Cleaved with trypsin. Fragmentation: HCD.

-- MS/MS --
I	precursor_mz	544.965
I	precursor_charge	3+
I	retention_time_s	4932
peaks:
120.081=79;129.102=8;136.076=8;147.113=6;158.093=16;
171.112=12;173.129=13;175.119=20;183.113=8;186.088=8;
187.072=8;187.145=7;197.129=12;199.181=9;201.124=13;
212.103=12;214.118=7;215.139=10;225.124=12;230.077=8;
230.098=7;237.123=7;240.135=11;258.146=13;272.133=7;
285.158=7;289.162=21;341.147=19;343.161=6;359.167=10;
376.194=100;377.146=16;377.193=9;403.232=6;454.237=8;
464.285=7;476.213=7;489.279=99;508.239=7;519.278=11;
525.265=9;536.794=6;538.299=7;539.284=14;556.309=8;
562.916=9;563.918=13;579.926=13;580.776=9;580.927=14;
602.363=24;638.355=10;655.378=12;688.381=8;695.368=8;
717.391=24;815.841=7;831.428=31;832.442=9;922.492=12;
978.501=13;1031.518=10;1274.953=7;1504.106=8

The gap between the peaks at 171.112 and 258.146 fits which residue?
Between the peaks lies a gap of 87.034, matching serine (S), for which the residue mass is 87.032.

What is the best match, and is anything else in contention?
IGSIANVFNDLLSGGR, 99%

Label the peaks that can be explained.
120.08 -> Imm-F; 158.09 -> y1-17; 171.11 -> b2; 173.13 -> internal SI-28; 175.12 -> y1; 183.11 -> internal SI-18; 186.09 -> internal AN; 201.12 -> internal SI; 214.12 -> internal NV; 230.08 -> internal ND; 240.14 -> b3-18; 258.15 -> b3; 272.13 -> y3-17; 285.16 -> internal ANV; 289.16 -> y3; 343.16 -> internal NDL; 359.17 -> y4-17; 376.19 -> y4; 377.15 -> internal FND; 476.21 -> internal VFND; 489.28 -> y5; 538.30 -> b6-18; 539.28 -> y10^2+; 556.31 -> b6; 602.36 -> y6; 638.36 -> b7-17; 655.38 -> b7; 717.39 -> y7; 831.43 -> y8; 978.50 -> y9; 1031.52 -> b10

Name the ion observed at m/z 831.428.
At m/z 831.428: y8, corresponding to the last 8 residues (NDLLSGGR), charge 1+.

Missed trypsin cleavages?
None present.